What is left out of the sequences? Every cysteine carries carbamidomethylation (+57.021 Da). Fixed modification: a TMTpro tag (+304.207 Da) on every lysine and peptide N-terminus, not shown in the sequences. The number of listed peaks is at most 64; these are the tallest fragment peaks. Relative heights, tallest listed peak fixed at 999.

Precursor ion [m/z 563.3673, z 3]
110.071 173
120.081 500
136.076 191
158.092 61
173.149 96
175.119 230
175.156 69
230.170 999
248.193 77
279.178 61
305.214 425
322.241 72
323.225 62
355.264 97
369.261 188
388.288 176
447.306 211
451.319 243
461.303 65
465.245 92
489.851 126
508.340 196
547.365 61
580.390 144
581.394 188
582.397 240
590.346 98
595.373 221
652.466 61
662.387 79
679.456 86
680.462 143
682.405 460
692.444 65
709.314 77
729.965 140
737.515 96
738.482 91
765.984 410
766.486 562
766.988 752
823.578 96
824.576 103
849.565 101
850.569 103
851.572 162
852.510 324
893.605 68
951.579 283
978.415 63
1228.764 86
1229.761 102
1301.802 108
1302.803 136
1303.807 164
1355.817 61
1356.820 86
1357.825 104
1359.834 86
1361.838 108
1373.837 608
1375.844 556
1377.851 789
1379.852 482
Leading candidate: KVGISSGK (99%)
Molecular formula: C57[13C]21H137N13[15N]6O20
Theoretical neutral mass: 1687.0814 Da
Intensity explained: 21%
Source protein: CCA tRNA nucleotidyltransferase 1, mitochondrial (TRNT1, Q96Q11)
Protein positions: 395-402
Taxon: Homo sapiens
Neutral mass: 1687.080 Da
Order not shown by the fragments: none
Peak annotations: [(451.319, "y1"), (508.340, "y2"), (595.373, "y3"), (682.405, "y4"), (852.510, "y6"), (951.579, "y7"), (737.515, "b1"), (369.261, "b1++"), (893.605, "b3"), (447.306, "b3++"), (547.365, "b5++"), (305.214, "tag ion")]

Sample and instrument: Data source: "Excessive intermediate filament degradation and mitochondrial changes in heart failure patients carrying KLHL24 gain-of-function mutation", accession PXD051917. Origin (species): Homo sapiens. The peptides come from proteins digested with trypsin. How were the spectra acquired? On Orbitrap Exploris 480, using HCD.